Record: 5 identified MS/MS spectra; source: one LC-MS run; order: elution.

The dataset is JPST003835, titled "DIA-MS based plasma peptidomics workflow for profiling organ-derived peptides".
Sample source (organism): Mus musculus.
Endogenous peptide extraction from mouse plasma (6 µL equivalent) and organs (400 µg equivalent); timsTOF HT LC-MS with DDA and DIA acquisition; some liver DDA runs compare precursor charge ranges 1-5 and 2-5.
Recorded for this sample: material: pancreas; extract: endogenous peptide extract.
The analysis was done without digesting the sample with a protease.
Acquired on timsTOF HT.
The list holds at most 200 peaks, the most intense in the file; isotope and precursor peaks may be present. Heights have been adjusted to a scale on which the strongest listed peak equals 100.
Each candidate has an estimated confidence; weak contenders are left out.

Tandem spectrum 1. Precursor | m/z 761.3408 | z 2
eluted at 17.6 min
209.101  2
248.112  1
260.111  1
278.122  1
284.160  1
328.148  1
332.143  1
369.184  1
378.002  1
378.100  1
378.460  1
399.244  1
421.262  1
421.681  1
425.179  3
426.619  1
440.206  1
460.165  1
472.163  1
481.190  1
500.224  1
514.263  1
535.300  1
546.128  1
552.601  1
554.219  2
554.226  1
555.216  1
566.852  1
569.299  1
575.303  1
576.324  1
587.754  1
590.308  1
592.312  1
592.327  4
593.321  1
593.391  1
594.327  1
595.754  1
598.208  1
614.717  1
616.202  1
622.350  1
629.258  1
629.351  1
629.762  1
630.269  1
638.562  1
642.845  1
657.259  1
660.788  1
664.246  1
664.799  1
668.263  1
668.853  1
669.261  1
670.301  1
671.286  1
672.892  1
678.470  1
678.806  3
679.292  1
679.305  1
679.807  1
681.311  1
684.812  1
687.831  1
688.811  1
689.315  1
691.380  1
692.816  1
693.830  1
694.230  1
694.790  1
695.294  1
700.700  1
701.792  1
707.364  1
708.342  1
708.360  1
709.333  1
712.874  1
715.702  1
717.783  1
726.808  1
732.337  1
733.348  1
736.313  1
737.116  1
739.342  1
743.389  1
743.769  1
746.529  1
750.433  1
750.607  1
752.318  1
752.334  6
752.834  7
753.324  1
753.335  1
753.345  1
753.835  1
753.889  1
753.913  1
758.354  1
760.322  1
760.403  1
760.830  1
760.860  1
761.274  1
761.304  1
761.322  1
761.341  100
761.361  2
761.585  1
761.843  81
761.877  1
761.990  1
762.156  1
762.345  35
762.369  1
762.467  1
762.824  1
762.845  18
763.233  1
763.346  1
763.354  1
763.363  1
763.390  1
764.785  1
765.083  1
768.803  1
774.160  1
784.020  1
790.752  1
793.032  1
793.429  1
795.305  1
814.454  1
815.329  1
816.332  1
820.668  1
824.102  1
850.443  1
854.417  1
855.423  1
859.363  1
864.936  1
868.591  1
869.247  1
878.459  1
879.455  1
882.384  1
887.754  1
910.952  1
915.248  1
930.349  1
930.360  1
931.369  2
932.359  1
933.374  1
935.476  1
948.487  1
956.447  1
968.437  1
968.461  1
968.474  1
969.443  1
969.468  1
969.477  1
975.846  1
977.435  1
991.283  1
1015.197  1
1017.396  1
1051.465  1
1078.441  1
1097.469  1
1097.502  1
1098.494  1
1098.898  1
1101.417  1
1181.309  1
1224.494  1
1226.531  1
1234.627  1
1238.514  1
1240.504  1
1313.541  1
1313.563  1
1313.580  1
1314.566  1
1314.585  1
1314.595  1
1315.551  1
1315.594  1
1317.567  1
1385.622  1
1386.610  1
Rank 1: HASEENFDGNRVF (prob. 0.99)
Explained intensity: 61%
Bond coverage: 12 of 12
Species: Mus musculus
Identified fragments: 209.101 is b2+ | 278.122 is b3-H2O+ | 421.262 is y3+ | 425.179 is b4+ | 460.165 is SEEN internal | 535.300 is y4+ | 554.219 is b5+ | 575.303 is y5-NH3+ | 592.327 is y5+ | 629.258 is b11++ | 629.762 is b11++ 13C | 630.269 is b11++ 13C2 | 668.263 is b6+ | 669.261 is b6+ 13C | 678.806 is b12++ | 679.305 is b12++ 13C | 679.807 is b12++ 13C2 | 692.816 is y12++ | 752.334 is precursor-H2O++ | 752.834 is precursor-NH3++ | 753.335 is precursor-NH3++ 13C | 753.835 is precursor-NH3++ 13C2 | 761.341 is precursor++ | 761.843 is precursor++ 13C | 815.329 is b7+ | 854.417 is y7+ | 855.423 is y7+ 13C | 930.360 is b8+ | 968.474 is y8+ | 969.477 is y8+ 13C | 1097.502 is y9+ | 1101.417 is b10+ | 1226.531 is y10+ | 1240.504 is b11-NH3+ | 1313.580 is y11+ | 1314.585 is y11+ 13C | 1315.594 is y11+ 13C2

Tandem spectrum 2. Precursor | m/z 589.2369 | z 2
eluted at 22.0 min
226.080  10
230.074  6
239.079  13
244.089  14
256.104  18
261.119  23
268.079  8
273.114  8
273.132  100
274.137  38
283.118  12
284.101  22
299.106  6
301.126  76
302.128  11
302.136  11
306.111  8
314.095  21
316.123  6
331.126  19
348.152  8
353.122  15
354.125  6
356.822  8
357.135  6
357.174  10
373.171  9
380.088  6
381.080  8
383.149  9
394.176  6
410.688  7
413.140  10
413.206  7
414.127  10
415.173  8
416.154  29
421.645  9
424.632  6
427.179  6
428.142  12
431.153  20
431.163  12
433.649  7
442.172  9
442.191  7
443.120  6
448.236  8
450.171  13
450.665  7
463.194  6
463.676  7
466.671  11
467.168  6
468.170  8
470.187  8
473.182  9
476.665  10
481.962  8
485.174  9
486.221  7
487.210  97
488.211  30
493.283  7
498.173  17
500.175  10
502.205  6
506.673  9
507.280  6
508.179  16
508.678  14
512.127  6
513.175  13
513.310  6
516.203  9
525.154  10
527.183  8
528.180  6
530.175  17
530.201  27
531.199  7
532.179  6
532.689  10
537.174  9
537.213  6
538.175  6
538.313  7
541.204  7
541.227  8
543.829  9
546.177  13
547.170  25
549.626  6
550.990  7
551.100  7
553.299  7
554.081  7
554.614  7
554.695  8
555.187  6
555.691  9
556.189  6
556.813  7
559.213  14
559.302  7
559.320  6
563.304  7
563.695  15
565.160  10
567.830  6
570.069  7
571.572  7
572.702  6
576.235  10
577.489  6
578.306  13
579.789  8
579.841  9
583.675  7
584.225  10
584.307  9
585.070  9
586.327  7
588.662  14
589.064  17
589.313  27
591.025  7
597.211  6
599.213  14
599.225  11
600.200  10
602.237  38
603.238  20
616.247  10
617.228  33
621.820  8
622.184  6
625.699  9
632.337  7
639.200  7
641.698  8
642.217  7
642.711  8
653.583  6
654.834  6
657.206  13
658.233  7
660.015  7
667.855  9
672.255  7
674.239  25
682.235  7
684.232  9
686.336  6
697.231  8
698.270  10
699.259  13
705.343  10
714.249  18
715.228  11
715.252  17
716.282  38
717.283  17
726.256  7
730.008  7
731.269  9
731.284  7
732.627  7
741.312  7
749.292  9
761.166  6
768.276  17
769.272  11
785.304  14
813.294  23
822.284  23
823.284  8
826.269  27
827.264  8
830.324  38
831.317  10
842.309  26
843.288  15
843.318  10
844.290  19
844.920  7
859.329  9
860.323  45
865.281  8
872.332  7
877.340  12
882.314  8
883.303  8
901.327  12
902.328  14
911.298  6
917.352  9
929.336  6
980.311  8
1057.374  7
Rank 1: NWWDNNSNQ (prob. 0.99)
Explained intensity: 35%
Bond coverage: 6 of 8
Identified fragments: 244.089 is y2-NH3+ | 261.119 is y2+ | 273.132 is a2+ | 274.137 is a2+ 13C | 283.118 is b2-H2O+ | 284.101 is b2-NH3+ | 301.126 is b2+ | 302.128 is b2+ 13C | 316.123 is NNS internal | 331.126 is y3-NH3+ | 348.152 is y3+ | 416.154 is WDN internal | 431.153 is DNNS internal | 470.187 is b3-NH3+ | 487.210 is b3+ | 488.211 is b3+ 13C | 530.201 is WDNN internal | 531.199 is WDNN internal 13C | 559.213 is y5-NH3+ | 576.235 is y5+ | 584.225 is b4-H2O+ | 602.237 is b4+ | 603.238 is b4+ 13C | 674.239 is y6-NH3+ | 698.270 is b5-H2O+ | 699.259 is b5-NH3+ | 716.282 is b5+ | 717.283 is b5+ 13C | 813.294 is b6-NH3+ | 830.324 is b6+ | 859.329 is y7-H2O+ | 860.323 is y7-NH3+ | 877.340 is y7+ | 917.352 is b7+

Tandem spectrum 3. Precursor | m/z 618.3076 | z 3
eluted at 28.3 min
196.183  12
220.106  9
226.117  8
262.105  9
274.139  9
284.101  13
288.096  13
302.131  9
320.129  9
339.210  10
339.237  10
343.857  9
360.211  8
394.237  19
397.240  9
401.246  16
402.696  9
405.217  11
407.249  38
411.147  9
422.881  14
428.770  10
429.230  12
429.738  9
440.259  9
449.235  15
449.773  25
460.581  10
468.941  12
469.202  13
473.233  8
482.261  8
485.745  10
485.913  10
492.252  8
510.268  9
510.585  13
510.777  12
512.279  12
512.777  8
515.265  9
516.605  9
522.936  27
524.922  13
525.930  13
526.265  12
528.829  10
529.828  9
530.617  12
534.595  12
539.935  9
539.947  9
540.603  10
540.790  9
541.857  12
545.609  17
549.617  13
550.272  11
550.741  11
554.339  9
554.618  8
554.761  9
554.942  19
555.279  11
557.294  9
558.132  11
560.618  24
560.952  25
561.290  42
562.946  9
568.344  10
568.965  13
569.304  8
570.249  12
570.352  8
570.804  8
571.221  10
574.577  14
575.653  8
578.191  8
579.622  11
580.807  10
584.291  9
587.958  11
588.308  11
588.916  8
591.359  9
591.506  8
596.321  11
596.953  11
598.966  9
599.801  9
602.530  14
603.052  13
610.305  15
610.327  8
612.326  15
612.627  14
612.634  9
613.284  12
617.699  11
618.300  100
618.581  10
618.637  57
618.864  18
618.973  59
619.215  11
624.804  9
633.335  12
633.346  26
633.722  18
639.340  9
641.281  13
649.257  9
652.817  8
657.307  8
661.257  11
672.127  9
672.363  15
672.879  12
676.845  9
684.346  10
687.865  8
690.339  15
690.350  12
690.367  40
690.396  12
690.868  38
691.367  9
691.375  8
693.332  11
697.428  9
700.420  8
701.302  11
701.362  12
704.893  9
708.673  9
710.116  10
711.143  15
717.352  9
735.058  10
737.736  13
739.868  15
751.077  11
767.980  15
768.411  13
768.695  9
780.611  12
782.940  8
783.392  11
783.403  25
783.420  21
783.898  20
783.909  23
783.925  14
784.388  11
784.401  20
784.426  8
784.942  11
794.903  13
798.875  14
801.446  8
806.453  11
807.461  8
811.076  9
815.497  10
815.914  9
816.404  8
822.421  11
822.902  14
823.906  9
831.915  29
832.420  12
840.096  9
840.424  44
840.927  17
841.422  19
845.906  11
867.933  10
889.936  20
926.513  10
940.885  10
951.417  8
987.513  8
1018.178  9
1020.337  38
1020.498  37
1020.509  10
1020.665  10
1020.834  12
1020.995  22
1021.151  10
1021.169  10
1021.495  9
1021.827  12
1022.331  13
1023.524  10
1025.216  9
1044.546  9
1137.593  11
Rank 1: [+42.0106]-MNWNKGGPGTKRGFGFG (prob. 0.90)
Explained intensity: 26%
Bond coverage: 9 of 16
Species: Mus musculus
Identified fragments: 288.096 is b2+ | 460.581 is y14+++ | 512.279 is y10++ | 512.777 is y10++ 13C | 540.790 is y11++ | 560.618 is y16+++ | 560.952 is y16+++ 13C | 561.290 is y16+++ 13C2 | 612.627 is precursor-NH3+++ | 618.300 is precursor+++ | 618.637 is precursor+++ 13C | 618.973 is precursor+++ 13C2 | 633.346 is y13++ | 690.367 is y14++ | 690.868 is y14++ 13C | 691.367 is y14++ 13C2 | 691.375 is y14++ 13C2 | 768.411 is y7+ | 783.403 is y15++ | 783.909 is y15++ 13C | 815.914 is b15++ | 831.915 is y16-NH3++ | 832.420 is y16-NH3++ 13C | 840.424 is y16++ | 840.927 is y16++ 13C | 841.422 is y16++ 13C2 | 1023.524 is y10+ | 1137.593 is y12+

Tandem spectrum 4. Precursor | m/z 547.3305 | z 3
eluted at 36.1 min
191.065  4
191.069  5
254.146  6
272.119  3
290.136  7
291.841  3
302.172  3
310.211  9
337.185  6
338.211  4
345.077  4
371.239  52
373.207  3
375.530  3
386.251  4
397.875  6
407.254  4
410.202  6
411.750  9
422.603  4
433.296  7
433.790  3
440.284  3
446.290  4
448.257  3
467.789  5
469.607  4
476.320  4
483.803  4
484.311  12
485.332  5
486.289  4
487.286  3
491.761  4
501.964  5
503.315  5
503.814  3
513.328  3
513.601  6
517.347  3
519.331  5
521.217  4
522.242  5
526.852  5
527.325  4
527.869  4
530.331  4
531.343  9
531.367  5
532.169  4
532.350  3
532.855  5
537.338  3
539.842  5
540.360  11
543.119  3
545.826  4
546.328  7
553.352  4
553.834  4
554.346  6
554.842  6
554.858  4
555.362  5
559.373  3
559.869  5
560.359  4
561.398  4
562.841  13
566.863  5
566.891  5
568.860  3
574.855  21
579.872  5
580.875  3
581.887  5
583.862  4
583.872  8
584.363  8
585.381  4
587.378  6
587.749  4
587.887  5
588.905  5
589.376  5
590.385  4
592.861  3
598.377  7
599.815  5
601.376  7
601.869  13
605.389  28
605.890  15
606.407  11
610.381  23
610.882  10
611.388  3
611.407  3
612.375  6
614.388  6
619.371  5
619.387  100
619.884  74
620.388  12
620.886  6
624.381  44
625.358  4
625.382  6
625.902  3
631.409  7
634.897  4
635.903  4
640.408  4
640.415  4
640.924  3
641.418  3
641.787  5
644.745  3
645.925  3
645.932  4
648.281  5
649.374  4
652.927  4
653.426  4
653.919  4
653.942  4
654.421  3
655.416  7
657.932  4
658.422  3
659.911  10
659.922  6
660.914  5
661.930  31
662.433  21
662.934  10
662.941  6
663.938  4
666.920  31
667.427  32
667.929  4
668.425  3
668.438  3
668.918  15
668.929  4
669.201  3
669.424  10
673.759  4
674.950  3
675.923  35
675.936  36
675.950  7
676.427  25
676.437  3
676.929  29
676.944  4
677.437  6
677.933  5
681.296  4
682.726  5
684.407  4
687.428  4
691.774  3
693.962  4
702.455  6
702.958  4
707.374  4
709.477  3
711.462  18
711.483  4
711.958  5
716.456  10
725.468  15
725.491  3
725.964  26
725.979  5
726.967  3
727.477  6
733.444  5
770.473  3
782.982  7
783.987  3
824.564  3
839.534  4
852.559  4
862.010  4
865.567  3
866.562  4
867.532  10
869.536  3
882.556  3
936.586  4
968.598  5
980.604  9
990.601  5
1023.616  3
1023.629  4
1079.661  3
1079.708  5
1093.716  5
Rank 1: TLRPGVKLTLSALVDG (prob. 0.99)
Explained intensity: 41%
Bond coverage: 10 of 15
Species: Mus musculus
Identified fragments: 191.065 is y2+ | 290.136 is y3+ | 302.172 is TLS internal | 371.239 is b3+ | 373.207 is TLSA internal | 483.803 is b9++ | 531.343 is b10-H2O++ | 540.360 is b10++ | 574.855 is b11-H2O++ | 583.862 is b11++ | 610.381 is b12-H2O++ | 610.882 is b12-H2O++ 13C | 611.388 is b12-H2O++ 13C2 | 619.387 is b12++ | 619.884 is b12++ 13C | 620.388 is b12++ 13C2 | 620.886 is b12++ 13C3 | 624.381 is b6+ | 625.382 is b6+ 13C | 666.920 is b13-H2O++ | 667.427 is b13-NH3++ | 667.929 is b13-NH3++ 13C | 668.425 is b13-NH3++ 13C2 | 668.929 is b13-NH3++ 13C3 | 675.923 is b13++ | 676.427 is b13++ 13C | 676.929 is b13++ 13C2 | 677.437 is b13++ 13C3 | 716.456 is b14-H2O++ | 725.468 is b14++ | 725.964 is b14++ 13C | 782.982 is b15++ | 865.567 is b8+ | 1079.708 is b10+

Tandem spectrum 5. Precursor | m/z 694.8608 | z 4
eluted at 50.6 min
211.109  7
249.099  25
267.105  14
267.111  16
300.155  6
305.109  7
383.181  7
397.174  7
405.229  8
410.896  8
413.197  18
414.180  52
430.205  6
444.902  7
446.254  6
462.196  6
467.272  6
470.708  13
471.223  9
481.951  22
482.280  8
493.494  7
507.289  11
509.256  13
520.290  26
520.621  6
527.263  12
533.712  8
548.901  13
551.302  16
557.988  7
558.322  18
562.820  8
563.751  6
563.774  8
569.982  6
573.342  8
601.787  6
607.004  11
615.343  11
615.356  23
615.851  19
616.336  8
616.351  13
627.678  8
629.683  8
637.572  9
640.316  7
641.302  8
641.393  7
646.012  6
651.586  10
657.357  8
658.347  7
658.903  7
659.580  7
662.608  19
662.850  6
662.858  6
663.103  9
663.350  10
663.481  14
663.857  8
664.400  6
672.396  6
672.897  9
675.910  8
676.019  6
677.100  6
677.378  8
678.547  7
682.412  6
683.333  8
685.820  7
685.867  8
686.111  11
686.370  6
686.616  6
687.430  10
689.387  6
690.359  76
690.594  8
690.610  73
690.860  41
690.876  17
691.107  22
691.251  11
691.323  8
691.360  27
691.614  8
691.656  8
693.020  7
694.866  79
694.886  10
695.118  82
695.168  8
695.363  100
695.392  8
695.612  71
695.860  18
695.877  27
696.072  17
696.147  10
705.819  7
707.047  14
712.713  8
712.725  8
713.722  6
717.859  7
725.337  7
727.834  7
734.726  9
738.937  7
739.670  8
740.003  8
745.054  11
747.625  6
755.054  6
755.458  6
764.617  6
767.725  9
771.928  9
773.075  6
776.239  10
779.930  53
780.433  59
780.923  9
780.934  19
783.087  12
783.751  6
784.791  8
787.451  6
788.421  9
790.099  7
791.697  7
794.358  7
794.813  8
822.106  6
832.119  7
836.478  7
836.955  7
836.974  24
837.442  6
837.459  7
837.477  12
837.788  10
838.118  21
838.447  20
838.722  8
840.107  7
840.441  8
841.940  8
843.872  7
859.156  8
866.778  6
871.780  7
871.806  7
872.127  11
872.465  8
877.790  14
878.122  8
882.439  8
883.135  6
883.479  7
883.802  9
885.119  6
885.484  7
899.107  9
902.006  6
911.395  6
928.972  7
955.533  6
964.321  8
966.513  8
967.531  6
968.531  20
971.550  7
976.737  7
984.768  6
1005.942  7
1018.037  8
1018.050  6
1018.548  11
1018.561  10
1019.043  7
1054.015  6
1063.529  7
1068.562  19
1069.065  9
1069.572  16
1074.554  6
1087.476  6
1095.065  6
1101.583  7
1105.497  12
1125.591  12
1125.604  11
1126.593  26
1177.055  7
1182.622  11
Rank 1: EHFLNTTDFLDTIKSNLDRALGKQ (prob. 0.90)
Explained intensity: 45%
Bond coverage: 14 of 23
Species: Mus musculus
Identified fragments: 249.099 is b2-H2O+ | 267.111 is b2+ | 413.197 is b7-H2O++ | 414.180 is b3+ | 470.708 is b8-H2O++ | 481.951 is y13+++ | 509.256 is b4-H2O+ | 520.290 is y14+++ | 520.621 is y14+++ 13C | 527.263 is b4+ | 551.302 is y10++ | 557.988 is y15+++ | 607.004 is y16+++ | 615.356 is y11++ | 641.302 is b5+ | 690.359 is precursor-H2O++++ | 690.610 is precursor-NH3++++ | 690.860 is precursor-NH3++++ 13C | 691.107 is precursor-NH3++++ 13C2 | 691.360 is precursor-NH3++++ 13C3 | 694.866 is precursor++++ | 695.118 is precursor++++ 13C | 695.363 is precursor++++ 13C2 | 695.612 is precursor++++ 13C3 | 712.713 is y19+++ | 725.337 is b6-NH3+ | 779.930 is y14++ | 780.433 is y14++ 13C | 780.934 is y14++ 13C2 | 787.451 is y7+ | 788.421 is y21+++ | 836.478 is y15++ | 837.442 is y22+++ | 883.135 is y23+++ | 967.531 is y17++ | 1018.037 is y18++ | 1068.562 is y19++ | 1069.065 is y19++ 13C | 1069.572 is y19++ 13C2 | 1087.476 is b9-H2O+ | 1101.583 is y10+ | 1105.497 is b9+ | 1125.591 is y20++